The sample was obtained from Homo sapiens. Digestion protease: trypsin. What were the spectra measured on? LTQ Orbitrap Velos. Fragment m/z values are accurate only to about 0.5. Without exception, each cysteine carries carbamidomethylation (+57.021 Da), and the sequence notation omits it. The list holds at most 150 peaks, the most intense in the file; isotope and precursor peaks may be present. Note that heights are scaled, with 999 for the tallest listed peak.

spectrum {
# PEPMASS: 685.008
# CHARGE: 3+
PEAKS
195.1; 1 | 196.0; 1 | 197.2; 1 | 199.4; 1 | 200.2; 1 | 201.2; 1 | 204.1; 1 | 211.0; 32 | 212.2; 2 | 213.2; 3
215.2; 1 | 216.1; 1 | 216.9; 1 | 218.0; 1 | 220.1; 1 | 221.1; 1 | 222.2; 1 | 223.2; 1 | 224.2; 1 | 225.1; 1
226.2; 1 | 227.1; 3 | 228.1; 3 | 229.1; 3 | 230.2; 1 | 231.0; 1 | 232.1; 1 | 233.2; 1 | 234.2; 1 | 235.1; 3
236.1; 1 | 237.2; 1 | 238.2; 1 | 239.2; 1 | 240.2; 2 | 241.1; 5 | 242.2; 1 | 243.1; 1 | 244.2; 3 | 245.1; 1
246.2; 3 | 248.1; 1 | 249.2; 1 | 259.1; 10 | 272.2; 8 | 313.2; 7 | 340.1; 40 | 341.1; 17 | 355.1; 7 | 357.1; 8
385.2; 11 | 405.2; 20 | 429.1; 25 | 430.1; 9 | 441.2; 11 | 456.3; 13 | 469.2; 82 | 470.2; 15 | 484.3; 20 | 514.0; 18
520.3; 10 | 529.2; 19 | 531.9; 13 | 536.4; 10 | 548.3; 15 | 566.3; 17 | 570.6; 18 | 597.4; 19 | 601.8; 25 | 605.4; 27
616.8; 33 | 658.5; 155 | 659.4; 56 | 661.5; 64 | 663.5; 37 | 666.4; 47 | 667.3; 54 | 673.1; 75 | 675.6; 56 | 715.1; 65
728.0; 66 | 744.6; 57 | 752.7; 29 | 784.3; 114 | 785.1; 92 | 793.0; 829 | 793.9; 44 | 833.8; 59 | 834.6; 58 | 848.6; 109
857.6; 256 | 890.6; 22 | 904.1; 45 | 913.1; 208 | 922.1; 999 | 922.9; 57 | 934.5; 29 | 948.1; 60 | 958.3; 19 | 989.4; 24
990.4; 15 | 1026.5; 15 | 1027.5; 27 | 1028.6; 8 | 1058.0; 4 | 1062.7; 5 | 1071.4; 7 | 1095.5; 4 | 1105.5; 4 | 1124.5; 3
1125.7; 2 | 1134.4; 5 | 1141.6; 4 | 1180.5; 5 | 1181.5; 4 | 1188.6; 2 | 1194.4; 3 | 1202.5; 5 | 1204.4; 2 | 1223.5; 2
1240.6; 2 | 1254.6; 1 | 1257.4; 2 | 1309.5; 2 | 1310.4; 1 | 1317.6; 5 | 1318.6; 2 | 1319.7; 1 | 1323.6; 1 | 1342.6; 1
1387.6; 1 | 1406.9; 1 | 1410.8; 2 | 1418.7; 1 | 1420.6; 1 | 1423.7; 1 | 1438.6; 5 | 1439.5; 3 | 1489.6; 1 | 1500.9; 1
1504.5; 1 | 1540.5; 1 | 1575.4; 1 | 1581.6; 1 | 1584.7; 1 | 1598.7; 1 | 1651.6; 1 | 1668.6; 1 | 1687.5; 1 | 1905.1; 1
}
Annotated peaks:
405.2	y3
601.8	y10^2
744.6	y13^2
793.0	y14^2
857.6	y15^2
922.1	y16^2
211.0	b2
340.1	b3
469.2	b4
616.8	b11^2
667.3	b12^2
890.6	b16^2
848.6	y15-H2O^2
913.1	y16-H2O^2
658.5	b12-H2O^2
784.3	y14-H2O^2 or y14-NH3^2
470.2	b4 isotope
Peptide matches:
- [Delta:H(2)C(2)]-ALEEPAVDMLHTVTDMVR (medium)
Neutral mass: 2052.002 Da